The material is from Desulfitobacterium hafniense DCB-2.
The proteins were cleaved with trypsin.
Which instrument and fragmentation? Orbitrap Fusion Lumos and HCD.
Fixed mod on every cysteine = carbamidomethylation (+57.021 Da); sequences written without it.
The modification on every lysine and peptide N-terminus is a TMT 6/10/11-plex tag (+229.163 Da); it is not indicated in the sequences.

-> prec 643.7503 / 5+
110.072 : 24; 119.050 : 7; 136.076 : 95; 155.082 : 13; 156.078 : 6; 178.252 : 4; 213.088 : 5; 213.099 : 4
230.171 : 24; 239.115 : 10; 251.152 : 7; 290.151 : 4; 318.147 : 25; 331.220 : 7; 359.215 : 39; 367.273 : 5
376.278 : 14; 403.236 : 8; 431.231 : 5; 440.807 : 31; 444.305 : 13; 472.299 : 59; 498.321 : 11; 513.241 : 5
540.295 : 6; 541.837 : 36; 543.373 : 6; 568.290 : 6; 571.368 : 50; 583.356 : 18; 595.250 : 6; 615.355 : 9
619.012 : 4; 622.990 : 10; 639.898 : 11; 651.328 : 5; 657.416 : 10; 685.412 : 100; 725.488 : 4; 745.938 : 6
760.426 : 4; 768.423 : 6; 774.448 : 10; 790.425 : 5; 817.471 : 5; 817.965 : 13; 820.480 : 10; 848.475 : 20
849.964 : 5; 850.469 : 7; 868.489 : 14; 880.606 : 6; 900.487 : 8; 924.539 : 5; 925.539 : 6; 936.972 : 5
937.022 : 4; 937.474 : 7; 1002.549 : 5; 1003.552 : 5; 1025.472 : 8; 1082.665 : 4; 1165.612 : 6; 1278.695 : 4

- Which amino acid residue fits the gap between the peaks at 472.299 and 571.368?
  The spacing of 99.069 matches valine (V), whose residue mass is 99.068.

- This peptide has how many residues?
  22 amino acid residues.

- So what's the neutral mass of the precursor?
  The neutral mass is 3213.715 Da, from (m/z − 1.00728) × 5.

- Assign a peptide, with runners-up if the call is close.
  EIVNYPGYIHTSGPDLM(ox)SDFKK
P(correct): 99%
Competing matches: n/a

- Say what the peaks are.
  - y1, 376.278
- y2++, 367.273
- y3, 880.606
- y3++, 440.807
- y4++, 498.321
- y5, 1082.665
- y5++, 541.837
- y6++, 615.355
- y11++, 849.964
- y12++, 900.487
- b1, 359.215
- b2, 472.299
- b3, 571.368
- b4, 685.412
- b5, 848.475
- b7, 1002.549
- b8, 1165.612
- b9, 1278.695
- b15++, 936.972
- y6-CH4SO++, 583.356
- y11-CH4SO++, 817.965
- y12-CH4SO++, 868.489
- a1, 331.220
- a2, 444.305
- a3, 543.373
- a4, 657.416
- a5, 820.480
- int. PG, 155.082
- int. PD, 213.088
- int. HT, 239.115
- int. IH, 251.152
- int. YPG, 318.147
- int. PGYI, 431.231
- int. PGYIH, 568.290
- imm(H), 110.072
- imm(Y), 136.076
- whole tag, 230.171
- y11++ iso1, 850.469
- b15++ iso1, 937.474
- b7 iso1, 1003.552